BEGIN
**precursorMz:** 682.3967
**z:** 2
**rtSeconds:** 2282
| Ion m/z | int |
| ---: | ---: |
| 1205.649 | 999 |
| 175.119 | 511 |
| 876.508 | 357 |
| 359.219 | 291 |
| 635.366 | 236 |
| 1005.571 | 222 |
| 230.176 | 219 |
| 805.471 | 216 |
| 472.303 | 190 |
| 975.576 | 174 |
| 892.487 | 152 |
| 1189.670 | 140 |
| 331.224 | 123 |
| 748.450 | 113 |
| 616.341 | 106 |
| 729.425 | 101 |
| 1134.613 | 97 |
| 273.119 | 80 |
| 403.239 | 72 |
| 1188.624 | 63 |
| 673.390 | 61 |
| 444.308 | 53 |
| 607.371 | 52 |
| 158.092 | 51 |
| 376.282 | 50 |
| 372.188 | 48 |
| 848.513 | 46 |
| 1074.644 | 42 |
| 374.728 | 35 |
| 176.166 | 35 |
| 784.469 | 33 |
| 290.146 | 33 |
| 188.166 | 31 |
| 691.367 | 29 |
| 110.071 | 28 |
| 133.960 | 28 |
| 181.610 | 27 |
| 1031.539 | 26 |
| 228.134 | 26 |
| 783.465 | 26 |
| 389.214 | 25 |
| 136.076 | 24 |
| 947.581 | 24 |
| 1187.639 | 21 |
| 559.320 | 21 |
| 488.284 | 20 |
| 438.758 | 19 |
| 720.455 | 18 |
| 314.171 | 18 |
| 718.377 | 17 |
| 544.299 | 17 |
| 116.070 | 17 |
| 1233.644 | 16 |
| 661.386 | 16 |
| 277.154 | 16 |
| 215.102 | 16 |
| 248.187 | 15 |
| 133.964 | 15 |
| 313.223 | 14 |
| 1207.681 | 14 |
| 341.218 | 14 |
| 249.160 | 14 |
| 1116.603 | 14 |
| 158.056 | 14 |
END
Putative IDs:
  [TMT6plex]-ELYLGAVVDR, probability 0.99
PTMs: a TMT 6/10/11-plex tag on the N-terminus; Formula: C59[13C]4H103N14[15N]O18; Mass error: +5.7 ppm; Intensity explained: 64%; Backbone bonds with an ion: 9 of 9; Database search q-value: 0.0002; Species: Escherichia coli; Neutral mass: 1362.779 Da; Order taken from the database: none
Matched peaks:
mz,ion
136.076,Imm-Y
158.092,y1-17
175.119,y1
215.102,VD internal
228.134,GAV internal
249.160,LY-28 internal
273.119,y2-17
277.154,LY internal
290.146,y2
314.171,VVD internal
331.224,a1
341.218,LGAV internal
359.219,b1
372.188,y3-17
389.214,y3
444.308,a2
472.303,b2
488.284,y4
559.320,y5
607.371,a3
616.341,y6
635.366,b3
673.390,prec-18^2
720.455,a4
729.425,y7
748.450,b4
805.471,b5
848.513,a6
876.508,b6
892.487,y8
947.581,a7
975.576,b7
1005.571,y9
1074.644,b8
1189.670,b9

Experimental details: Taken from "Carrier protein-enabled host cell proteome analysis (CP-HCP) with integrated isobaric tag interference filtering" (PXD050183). Sample source (organism): Escherichia coli. Proteolysis: trypsin. Spectra were recorded on Orbitrap Fusion using HCD fragmentation.